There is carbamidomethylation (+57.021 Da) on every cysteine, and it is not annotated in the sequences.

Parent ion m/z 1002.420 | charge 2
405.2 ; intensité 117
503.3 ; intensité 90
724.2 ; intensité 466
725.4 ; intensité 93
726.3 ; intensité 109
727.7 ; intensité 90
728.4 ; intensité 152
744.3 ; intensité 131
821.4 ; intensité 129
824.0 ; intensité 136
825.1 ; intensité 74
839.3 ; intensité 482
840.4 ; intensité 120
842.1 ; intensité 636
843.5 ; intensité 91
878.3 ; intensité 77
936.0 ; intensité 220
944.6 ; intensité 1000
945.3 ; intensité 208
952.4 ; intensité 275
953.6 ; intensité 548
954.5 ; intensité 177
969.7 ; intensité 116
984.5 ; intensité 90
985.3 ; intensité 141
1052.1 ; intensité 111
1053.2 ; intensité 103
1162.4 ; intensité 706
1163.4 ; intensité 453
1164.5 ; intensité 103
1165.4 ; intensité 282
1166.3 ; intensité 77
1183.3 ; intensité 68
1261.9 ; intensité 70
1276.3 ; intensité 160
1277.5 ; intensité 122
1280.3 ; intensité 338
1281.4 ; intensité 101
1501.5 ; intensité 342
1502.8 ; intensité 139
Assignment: [-17.0265]-QHSS[+79.9663]PQNPLLDCSLCGK
Confidence: likely
Competing matches: [-17.0265]-QHS[+79.9663]SPQNPLLDCSLCGK [long shot]
Protein match: Zinc finger protein 541 (Znf541, Q0GGX2)
Taxon: Mus musculus
Neutral mass: 2002.825 Da
Marked peaks (first sequence): y6 = 724.2; y7 = 839.3; y8 = 952.4; y10 = 1162.4; y11 = 1276.3; y13 = 1501.5; y15 2+ = 878.3; b6 = 728.4; b7 = 842.1; b9 = 1052.1; b10 = 1165.4; b11 = 1280.3; b4-H3PO4 = 405.2; b7-H3PO4 = 744.3; b7-H2O = 824.0; precursor-H3PO4 2+ = 953.6; y6 isotope = 725.4; y7 isotope = 840.4; y10 isotope = 1163.4; b10 isotope = 1166.3; y11 isotope = 1277.5; b11 isotope = 1281.4

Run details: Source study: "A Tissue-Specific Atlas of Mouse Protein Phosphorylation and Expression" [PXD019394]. The sample was sourced from Mus musculus. Experimental condition: run type: fraction series; material: testis; extract: phosphopeptides, SCX-IMAC enrichment; fraction: 3. enzyme=trypsin. The peptide ions were fragmented by CID; the mass spectrometer was LTQ Orbitrap. Expect fragment mass errors of up to 0.5 m/z.